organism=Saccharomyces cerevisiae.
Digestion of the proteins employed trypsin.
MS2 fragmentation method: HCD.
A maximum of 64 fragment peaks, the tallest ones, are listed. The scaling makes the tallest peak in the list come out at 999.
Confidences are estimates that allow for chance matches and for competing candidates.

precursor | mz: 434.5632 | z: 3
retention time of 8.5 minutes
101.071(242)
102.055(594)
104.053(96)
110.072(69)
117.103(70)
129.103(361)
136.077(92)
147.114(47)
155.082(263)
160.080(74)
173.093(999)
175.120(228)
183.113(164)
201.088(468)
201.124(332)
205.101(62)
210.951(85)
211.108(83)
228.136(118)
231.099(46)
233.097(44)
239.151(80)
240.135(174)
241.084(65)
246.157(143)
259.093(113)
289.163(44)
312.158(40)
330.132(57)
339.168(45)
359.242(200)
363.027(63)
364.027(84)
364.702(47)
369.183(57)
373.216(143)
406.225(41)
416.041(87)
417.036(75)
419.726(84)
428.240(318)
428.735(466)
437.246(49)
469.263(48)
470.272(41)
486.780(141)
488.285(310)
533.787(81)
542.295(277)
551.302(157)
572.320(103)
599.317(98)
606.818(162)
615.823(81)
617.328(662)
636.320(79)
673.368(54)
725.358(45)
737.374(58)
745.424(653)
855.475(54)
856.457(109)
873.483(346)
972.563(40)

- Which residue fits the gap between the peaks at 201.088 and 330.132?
  Between the peaks lies a gap of 129.044, matching glutamate (E), for which the residue mass is 129.043.

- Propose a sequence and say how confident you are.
  - AEEVQKEELAR (firm, 99%)

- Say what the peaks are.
  101.071 [imm(Q)]; 102.055 [imm(E)]; 173.093 [a2]; 175.120 [y1]; 201.088 [b2]; 228.136 [int. VQ]; 231.099 [int. EE-CO]; 241.084 [int. EE-H2O]; 246.157 [y2]; 259.093 [int. EE]; 330.132 [b3]; 359.242 [y3]; 364.702 [y6-NH3²⁺]; 373.216 [y6²⁺]; 428.240 [y7-H2O²⁺]; 428.735 [y7-NH3²⁺]; 437.246 [y7²⁺]; 470.272 [y4-H2O]; 486.780 [y8²⁺]; 488.285 [y4]; 542.295 [y9-H2O²⁺]; 551.302 [y9²⁺]; 599.317 [y5-H2O]; 606.818 [y10-H2O²⁺]; 615.823 [y10²⁺]; 617.328 [y5]; 745.424 [y6]; 855.475 [y7-H2O]; 856.457 [y7-NH3]; 873.483 [y7]